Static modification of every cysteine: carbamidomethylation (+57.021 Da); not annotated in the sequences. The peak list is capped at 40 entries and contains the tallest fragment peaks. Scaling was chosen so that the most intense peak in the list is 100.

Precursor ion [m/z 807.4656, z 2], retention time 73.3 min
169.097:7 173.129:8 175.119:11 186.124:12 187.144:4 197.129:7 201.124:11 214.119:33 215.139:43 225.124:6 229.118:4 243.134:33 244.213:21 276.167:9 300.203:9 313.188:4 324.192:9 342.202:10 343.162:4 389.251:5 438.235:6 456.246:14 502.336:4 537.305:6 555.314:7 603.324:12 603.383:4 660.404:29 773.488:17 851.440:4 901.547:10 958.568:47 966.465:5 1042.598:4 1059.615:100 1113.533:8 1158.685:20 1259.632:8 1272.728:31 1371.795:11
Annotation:
int VT-CO	173.129
y(1)	175.119
int VN-CO	186.124
int VT	201.124
int VN	214.119
a(2)	215.139
b(2)-H2O	225.124
b(2)	243.134
y(2)	276.167
int VNV	313.188
b(3)-H2O	324.192
b(3)	342.202
y(3)	389.251
b(4)-H2O	438.235
b(4)	456.246
y(4)	502.336
b(5)-H2O	537.305
b(5)	555.314
y(5)	603.383
y(6)	660.404
y(7)	773.488
y(8)	901.547
y(9)	958.568
y(10)-NH3	1042.598
y(10)	1059.615
y(11)	1158.685
y(12)	1272.728
y(13)	1371.795
Hits:
1. EIVNVTGQIGTLITR (confidence 99%)
Molecular formula: C70H124N20O23
Theoretical neutral mass: 1612.9148 Da
Mass error: +1.1 ppm
Matched intensity: 84%
Bond coverage: 13 of 14
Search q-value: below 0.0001
Protein: Uncharacterized protein (EHI_024530, C4M0J5)
Residues: 60-74
Precursor neutral mass: 1612.917 Da
Order not fixed by the main ion series: E1-I2

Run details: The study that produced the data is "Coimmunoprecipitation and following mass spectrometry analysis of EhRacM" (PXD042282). Sampled organism(s): Entamoeba histolytica HM-1:IMSS. DSP crosslinking, anti-HA agarose immunoprecipitation, HA-peptide elution; SP3 cleanup, reduction/alkylation, on-bead trypsin digestion; nanoLC C18 reverse-phase, Orbitrap Fusion Lumos DDA with HCD; Mascot/Scaffold search. Sample details: strain: HM-1:IMSS; material: trophozoites; genotype: empty vector (pEhEx-HA mock); treatment: DSP crosslinking; medium: BIS medium; extract: anti-HA co-immunoprecipitation eluate. Protease for the digest: trypsin. Spectrometer: Orbitrap Fusion Lumos.